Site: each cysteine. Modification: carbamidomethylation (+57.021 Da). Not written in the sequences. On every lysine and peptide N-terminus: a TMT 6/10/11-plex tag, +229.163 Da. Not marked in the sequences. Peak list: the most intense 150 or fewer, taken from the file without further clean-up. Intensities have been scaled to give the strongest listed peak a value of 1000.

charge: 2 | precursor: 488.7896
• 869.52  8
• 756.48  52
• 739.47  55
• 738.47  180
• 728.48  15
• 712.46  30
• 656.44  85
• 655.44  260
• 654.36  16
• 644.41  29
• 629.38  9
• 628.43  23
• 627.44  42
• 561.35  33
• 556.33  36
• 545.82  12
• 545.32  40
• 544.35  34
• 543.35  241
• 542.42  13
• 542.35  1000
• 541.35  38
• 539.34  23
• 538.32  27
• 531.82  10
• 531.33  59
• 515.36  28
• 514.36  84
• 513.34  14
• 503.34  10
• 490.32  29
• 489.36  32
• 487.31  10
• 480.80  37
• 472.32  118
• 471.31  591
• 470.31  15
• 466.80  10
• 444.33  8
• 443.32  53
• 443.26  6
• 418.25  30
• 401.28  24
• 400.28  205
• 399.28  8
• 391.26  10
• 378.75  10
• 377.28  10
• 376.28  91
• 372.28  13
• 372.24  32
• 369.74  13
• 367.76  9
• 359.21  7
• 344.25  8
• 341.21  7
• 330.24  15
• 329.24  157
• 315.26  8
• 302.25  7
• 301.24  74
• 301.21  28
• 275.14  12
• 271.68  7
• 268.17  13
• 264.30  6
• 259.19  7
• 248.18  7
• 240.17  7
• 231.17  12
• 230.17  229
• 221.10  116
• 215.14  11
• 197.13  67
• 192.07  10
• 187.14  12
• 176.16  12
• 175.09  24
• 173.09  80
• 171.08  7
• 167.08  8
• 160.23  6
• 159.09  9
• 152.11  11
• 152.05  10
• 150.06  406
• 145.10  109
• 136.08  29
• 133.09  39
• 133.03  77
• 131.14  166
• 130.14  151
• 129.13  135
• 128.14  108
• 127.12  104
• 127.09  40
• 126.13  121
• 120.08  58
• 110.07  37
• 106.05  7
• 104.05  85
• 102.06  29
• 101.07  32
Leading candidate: VAAALTAM
Estimated probability: 99%
Mods: only the fixed ones
Formula: C40[13C]4H78N9[15N]O12S
Calculated mass: 975.5626 Da
Mass error: +2.1 ppm
Intensity explained: 79%
Backbone bonds with an ion: 7 of 7
Protein: Thymidine phosphorylase (TYMP, P19971)
Protein positions: 266-273
Measured neutral mass: 975.565 Da
Cleavage: one end was not made by the enzyme
Fragment ions: 150.06: y_1+ +M, 221.10: y_2+ +A, 329.24: b_1+ +V, 400.28: b_2+ +A, 471.31: b_3+ +A, 542.35: b_4+ +A, 655.44: b_5+ +L, 756.48: b_6+ +T, 738.47: b_6-H2O+, 301.24: a_1+, 372.28: a_2+, 443.32: a_3+, 514.36: a_4+, 145.10: internal TA-CO, 173.09: internal TA, 187.14: internal LT-CO, 197.13: internal LT-H2O, 215.14: internal LT, 104.05: Imm-M, 230.17: tag ion, 126.13: reporter, 127.12: reporter, 128.14: reporter, 129.13: reporter, 130.14: reporter, 131.14: reporter, 231.17: tag ion M+1, 302.25: a_1+ M+1, 330.24: b_1+ M+1, 401.28: b_2+ M+1, 472.32: b_3+ M+1, 515.36: a_4+ M+1, 543.35: b_4+ M+1, 544.35: b_4+ M+2, 656.44: b_5+ M+1, 739.47: b_6-H2O+ M+1

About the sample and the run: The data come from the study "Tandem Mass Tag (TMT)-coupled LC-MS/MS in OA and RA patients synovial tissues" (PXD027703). Sample source (organism): Homo sapiens. Experimental condition: run type: fraction series; material: synovial tissue; mixed groups: rheumatoid arthritis pools and osteoarthritis pools; extract: high pH reversed-phase peptide fraction. The digest was prepared with trypsin. Recorded with HCD fragmentation (instrument: Q Exactive).